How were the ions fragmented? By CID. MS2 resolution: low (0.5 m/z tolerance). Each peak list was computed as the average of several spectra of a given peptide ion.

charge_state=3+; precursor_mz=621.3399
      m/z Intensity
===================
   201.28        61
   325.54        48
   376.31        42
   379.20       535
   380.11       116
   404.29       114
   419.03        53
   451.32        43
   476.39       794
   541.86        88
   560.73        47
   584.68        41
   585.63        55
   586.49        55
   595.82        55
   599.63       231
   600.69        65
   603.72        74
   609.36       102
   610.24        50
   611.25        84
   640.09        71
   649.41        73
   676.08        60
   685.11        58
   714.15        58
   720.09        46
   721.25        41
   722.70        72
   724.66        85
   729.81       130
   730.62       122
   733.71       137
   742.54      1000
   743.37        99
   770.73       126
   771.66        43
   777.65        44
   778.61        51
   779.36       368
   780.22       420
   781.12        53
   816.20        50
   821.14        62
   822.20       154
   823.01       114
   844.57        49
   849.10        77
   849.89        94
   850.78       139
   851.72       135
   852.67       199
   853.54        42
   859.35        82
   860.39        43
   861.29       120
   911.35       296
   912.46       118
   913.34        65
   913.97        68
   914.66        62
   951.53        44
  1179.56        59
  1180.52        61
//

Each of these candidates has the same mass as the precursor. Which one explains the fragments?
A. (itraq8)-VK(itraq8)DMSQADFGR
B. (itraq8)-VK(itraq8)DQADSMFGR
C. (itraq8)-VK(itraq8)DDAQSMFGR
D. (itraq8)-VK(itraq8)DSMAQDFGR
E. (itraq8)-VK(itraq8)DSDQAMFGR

Choice A ((itraq8)-VK(itraq8)DMSQADFGR). b and y ion matches: 15 for A, 10 for B, 10 for C, 12 for D and 10 for E.

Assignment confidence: secure, 99%
Fragment annotation: y3 at 379.20 | y7 at 780.22 | y8 at 911.35 | y10²⁺ at 729.81 | b1 at 404.29 | b3 at 951.53 | b3²⁺ at 476.39 | b4²⁺ at 541.86 | b6²⁺ at 649.41 | b7²⁺ at 685.11 | b8²⁺ at 742.54 | b9²⁺ at 816.20 | b10²⁺ at 844.57 | a1 at 376.31 | y3 M+1 at 380.11 | y7 M+1 at 781.12 | y8 M+1 at 912.46